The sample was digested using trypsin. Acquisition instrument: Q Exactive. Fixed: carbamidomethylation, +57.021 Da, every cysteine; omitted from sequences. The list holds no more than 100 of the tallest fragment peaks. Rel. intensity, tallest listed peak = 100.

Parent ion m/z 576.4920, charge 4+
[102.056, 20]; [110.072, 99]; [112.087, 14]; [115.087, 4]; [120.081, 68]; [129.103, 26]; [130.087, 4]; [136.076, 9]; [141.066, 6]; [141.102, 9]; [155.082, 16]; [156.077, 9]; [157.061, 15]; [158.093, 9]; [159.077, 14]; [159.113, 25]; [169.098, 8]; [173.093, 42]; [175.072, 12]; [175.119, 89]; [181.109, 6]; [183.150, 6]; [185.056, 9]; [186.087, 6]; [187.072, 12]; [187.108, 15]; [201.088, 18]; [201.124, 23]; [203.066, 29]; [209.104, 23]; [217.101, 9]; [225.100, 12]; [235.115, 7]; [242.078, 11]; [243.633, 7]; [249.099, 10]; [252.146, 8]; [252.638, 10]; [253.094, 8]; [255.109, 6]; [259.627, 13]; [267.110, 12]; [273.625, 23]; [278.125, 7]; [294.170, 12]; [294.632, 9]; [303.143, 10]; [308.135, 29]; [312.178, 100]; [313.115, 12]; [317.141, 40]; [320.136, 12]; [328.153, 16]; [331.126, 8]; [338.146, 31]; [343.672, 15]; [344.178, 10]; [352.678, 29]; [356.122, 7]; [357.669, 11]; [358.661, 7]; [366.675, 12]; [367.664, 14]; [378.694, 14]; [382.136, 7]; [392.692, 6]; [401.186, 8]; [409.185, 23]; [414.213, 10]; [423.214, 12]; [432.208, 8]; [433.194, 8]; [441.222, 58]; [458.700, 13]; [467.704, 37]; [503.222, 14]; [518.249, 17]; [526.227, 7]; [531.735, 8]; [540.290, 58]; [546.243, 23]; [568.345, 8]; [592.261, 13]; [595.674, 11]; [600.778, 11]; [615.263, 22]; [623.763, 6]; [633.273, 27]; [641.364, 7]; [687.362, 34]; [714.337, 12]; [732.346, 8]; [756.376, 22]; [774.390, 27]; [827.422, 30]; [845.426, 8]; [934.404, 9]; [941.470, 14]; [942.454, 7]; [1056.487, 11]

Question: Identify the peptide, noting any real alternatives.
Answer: AEHAHSVSDAGSDNAS(ph)FVEHR
Confidence: 85%
Lower-ranked matches: AEHAHSVSDAGS(ph)DNASFVEHR, 15%

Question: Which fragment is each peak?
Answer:
102.056: immonium E
110.072: immonium H
112.087: immonium R-NH3
120.081: immonium F
158.093: y1-NH3
159.077: internal-DA-CO
159.113: internal-SV-CO
169.098: internal-SV-H2O
173.093: a2
175.072: internal-SD-CO
175.119: y1
181.109: internal-HA-CO
185.056: internal-SD-H2O
186.087: internal-NA
187.072: internal-DA
187.108: internal-SV
201.088: b2
203.066: internal-SD
209.104: internal-HA
225.100: internal-HS
249.099: internal-EH-H2O
267.110: internal-EH
273.625: b5²⁺
294.170: y2-H2O
308.135: b6-H2O²⁺
312.178: y2
317.141: b6²⁺
320.136: b3-H2O
331.126: internal-SDAG
338.146: b3
357.669: b7-H2O²⁺
366.675: b7²⁺
378.694: y6-H3PO4²⁺
401.186: b8-H2O²⁺
409.185: b4
414.213: y7-H3PO4²⁺
423.214: y3-H2O
433.194: internal-HAHS
441.222: y3
458.700: b9-H2O²⁺
467.704: b9²⁺
503.222: b10²⁺
518.249: a5
531.735: b11²⁺
540.290: y4
546.243: b5
600.778: y11-H3PO4²⁺
615.263: b6-H2O
623.763: b13-H2O²⁺
633.273: b6
687.362: y5
714.337: b7-H2O
732.346: b7
756.376: y6-H3PO4
827.422: y7-H3PO4
934.404: b9
1056.487: y9-H3PO4

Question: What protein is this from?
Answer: Oxysterol binding protein 1 (NCU00579, V5IQK7), residues 501 to 521.

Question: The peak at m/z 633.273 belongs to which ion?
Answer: The peak at m/z 633.273 is b6: the first 6 residues (AEHAHS), charge 1+.